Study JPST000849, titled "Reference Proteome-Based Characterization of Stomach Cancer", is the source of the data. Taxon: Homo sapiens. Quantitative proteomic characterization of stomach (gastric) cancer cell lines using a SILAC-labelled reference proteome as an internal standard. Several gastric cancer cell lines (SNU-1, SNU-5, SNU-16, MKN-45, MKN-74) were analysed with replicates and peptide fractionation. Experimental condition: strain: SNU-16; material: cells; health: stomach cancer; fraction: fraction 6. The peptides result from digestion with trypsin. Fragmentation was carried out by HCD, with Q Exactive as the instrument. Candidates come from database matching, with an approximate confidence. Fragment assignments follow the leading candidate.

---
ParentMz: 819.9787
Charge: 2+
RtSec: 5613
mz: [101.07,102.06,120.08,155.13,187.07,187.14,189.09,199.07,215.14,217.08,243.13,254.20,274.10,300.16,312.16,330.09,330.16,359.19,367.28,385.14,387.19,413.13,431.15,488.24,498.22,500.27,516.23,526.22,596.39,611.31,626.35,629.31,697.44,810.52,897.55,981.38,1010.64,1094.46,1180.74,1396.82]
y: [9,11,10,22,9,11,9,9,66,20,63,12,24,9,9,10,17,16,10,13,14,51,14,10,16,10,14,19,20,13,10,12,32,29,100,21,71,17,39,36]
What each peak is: 155.13 (y1 +K(+8)); 254.20 (y2 +V); 367.28 (y3 +L); 596.39 (y5 +TQ); 697.44 (y6 +T); 810.52 (y7 +L); 897.55 (y8 +S); 1010.64 (y9 +L); 1180.74 (y11 +GL); 1396.82 (y13 +SE); 243.13 (b2 +IE); 330.16 (b3 +S); 516.23 (b5 +EG); 629.31 (b6 +L); 312.16 (b3-H2O); 498.22 (b5-H2O); 611.31 (b6-H2O); 215.14 (a2); 488.24 (a5); 187.07 (int(EG)); 189.09 (int(ES-CO)); 199.07 (int(ES-H2O)); 217.08 (int(ES)); 274.10 (int(SEG)); 300.16 (int(EGL)); 387.19 (int(SEGL)); 101.07 (imm. Q); 102.06 (imm. E)
Potential peptides:
#1 IESEGLLSLTTQLVK(+8): 99%
Mods: a heavy SILAC label on K15; Molecular formula: C66[13C]6H127N15[15N]2O25; Theoretical neutral mass: 1637.9331 Da; Matched intensity: 78%; Bond coverage: 12 of 14; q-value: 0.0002; Observed mass: 1637.943 Da